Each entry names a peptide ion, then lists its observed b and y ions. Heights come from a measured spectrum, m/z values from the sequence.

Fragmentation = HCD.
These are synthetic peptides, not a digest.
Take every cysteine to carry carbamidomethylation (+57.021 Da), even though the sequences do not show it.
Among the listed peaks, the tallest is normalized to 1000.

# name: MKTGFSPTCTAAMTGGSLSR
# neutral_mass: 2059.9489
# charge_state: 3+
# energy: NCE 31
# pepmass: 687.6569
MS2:
175.119 : 120 y1,
181.099 : 20 b3++,
260.143 : 130 b2,
262.151 : 50 y2,
339.182 : 40 y7++,
361.190 : 40 b3,
375.235 : 30 y3,
404.703 : 20 y8++,
440.221 : 20 y9++,
462.267 : 60 y4,
519.289 : 220 y5,
556.249 : 20 b10++,
565.280 : 50 b5,
576.310 : 850 y6,
591.768 : 30 b11++,
606.279 : 20 y12++,
627.286 : 40 b12++,
652.312 : 130 b6,
677.358 : 1000 y7,
705.329 : 30 y14++,
749.365 : 30 b7,
808.398 : 610 y8,
850.413 : 70 b8,
879.435 : 530 y9,
950.472 : 180 y10,
965.461 : 20 y19++,
1010.443 : 30 b9,
1051.520 : 100 y11,
1111.491 : 20 b10,
1182.528 : 30 b11,
1211.551 : 40 y12,
1253.565 : 80 b12

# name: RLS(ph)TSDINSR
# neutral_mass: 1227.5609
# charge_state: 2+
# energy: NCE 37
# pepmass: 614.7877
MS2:
175.119 : 300 y1,
262.151 : 170 y2,
270.192 : 230 b2,
376.194 : 100 y3,
489.278 : 1000 y4,
604.305 : 80 y5,
691.337 : 100 y6,
740.297 : 110 b6,
792.385 : 280 y7

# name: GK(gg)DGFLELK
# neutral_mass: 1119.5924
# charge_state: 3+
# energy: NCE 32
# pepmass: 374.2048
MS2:
147.113 : 680 y1,
208.100 : 40 b3++,
236.611 : 30 b4++,
251.665 : 60 y4++,
260.197 : 1000 y2,
300.167 : 100 b2,
325.200 : 30 y5++,
389.239 : 370 y3,
415.194 : 110 b3,
472.215 : 30 b4,
502.324 : 840 y4,
619.283 : 50 b5,
649.392 : 150 y5,
706.413 : 100 y6,
821.440 : 90 y7

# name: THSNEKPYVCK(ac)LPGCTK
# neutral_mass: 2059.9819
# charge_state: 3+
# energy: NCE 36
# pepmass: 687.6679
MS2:
147.113 : 70 y1,
239.114 : 530 b2,
248.160 : 80 y2,
326.146 : 70 b3,
408.191 : 80 y3,
440.189 : 40 b4,
465.213 : 100 y4,
503.246 : 10 y8++,
562.265 : 1000 y5,
569.231 : 80 b5,
634.312 : 10 y10++,
675.349 : 210 y6,
682.839 : 20 y11++,
693.827 : 30 b11++,
697.326 : 60 b6,
746.886 : 20 y12++,
750.369 : 10 b12++,
845.455 : 70 y7,
911.945 : 40 y15++,
957.442 : 20 b8,
1005.486 : 160 y8,
1056.511 : 10 b9,
1104.554 : 70 y9,
1267.617 : 40 y10,
1364.670 : 160 y11

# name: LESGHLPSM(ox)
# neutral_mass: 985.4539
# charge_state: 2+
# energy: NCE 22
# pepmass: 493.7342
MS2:
166.053 : 180 y1,
243.134 : 590 b2,
253.085 : 60 y2,
330.166 : 30 b3,
350.138 : 300 y3,
372.671 : 20 y7++,
437.192 : 40 y8++,
463.222 : 60 y4,
524.246 : 70 b5,
600.281 : 20 y5,
637.330 : 200 b6,
657.302 : 60 y6,
734.383 : 40 b7,
744.334 : 1000 y7,
821.415 : 140 b8,
873.377 : 190 y8

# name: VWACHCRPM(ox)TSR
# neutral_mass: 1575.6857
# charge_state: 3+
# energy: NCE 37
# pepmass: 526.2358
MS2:
175.119 : 281 y1,
262.151 : 156 y2,
286.155 : 344 b2,
357.192 : 62 b3,
363.199 : 62 y3,
462.213 : 188 y7++,
530.742 : 219 y8++,
607.287 : 125 y5,
610.758 : 344 y9++,
646.276 : 1000 y10++,
739.316 : 250 y11++

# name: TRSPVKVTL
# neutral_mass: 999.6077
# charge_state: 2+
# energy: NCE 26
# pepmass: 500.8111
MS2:
132.102 : 40 y1,
233.150 : 850 y2,
258.156 : 60 b2,
332.218 : 120 y3,
335.206 : 70 b6++,
345.188 : 50 b3,
384.740 : 1000 b7++,
435.264 : 890 b8++,
460.313 : 80 y4,
541.309 : 420 b5,
656.434 : 20 y6,
669.404 : 550 b6,
743.466 : 30 y7,
768.473 : 590 b7

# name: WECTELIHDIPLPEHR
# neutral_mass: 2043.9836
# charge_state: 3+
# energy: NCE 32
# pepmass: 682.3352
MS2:
175.119 : 120 y1,
269.640 : 30 y4++,
312.178 : 170 y2,
316.129 : 190 b2,
374.709 : 50 y6++,
441.220 : 20 y3,
476.160 : 30 b3,
538.273 : 360 y4,
557.294 : 160 y9++,
592.756 : 40 b9++,
613.836 : 30 y10++,
651.357 : 60 y5,
670.378 : 50 y11++,
734.899 : 40 y12++,
748.410 : 1000 y6,
754.366 : 30 b12++,
785.423 : 90 y13++,
861.494 : 240 y7,
865.438 : 270 y14++,
929.959 : 170 y15++,
976.521 : 210 y8,
1113.580 : 250 y9,
1184.504 : 30 b9,
1226.664 : 50 y10

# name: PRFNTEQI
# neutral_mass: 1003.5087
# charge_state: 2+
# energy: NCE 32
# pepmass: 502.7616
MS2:
132.102 : 280 y1,
254.161 : 200 b2,
258.140 : 80 b4++,
260.160 : 100 y2,
308.664 : 80 b5++,
373.185 : 150 b6++,
401.230 : 50 b3,
515.273 : 290 b4,
616.320 : 350 b5,
745.363 : 1000 b6,
873.421 : 370 b7

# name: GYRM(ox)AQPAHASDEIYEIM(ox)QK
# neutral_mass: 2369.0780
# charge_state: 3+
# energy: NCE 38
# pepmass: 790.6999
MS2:
147.113 : 313 y1,
221.092 : 30 b2,
275.171 : 239 y2,
362.166 : 60 b6++,
377.193 : 194 b3,
410.692 : 209 b7++,
422.207 : 552 y3,
446.211 : 209 b8++,
514.740 : 463 b9++,
524.229 : 45 b4,
535.291 : 194 y4,
550.259 : 269 b10++,
593.775 : 45 b11++,
595.266 : 60 b5,
651.288 : 552 b12++,
664.333 : 164 y5,
715.810 : 1000 b13++,
723.324 : 896 b6,
740.343 : 403 y12++,
772.352 : 537 b14++,
853.883 : 224 b15++,
891.414 : 970 b8,
918.404 : 269 b16++,
1028.473 : 45 b9,
1184.550 : 60 y9,
1342.620 : 45 y11,
1479.678 : 30 y12

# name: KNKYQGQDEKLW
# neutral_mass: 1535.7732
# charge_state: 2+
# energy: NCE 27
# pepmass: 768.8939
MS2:
205.097 : 100 y1,
243.145 : 70 b2,
318.181 : 160 y2,
371.240 : 80 b3,
446.276 : 80 y3,
534.303 : 50 b4,
546.259 : 30 b9++,
575.319 : 100 y4,
610.307 : 510 b10++,
647.825 : 40 y10++,
662.362 : 80 b5,
666.849 : 1000 b11++,
690.346 : 30 y5,
704.846 : 130 y11++,
719.383 : 20 b6,
847.442 : 50 b7,
875.426 : 90 y7,
962.469 : 180 b8,
1003.484 : 40 y8,
1091.512 : 120 b9,
1166.548 : 60 y9,
1219.607 : 90 b10,
1294.643 : 30 y10

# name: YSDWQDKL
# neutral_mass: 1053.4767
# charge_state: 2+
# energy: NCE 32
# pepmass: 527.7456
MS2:
132.102 : 170 y1,
251.103 : 330 b2,
260.197 : 400 y2,
345.184 : 10 y5++,
366.130 : 200 b3,
375.224 : 450 y3,
503.282 : 260 y4,
552.209 : 40 b4,
680.267 : 20 b5,
689.362 : 520 y5,
795.294 : 30 b6,
804.389 : 570 y6,
891.421 : 1000 y7,
923.389 : 20 b7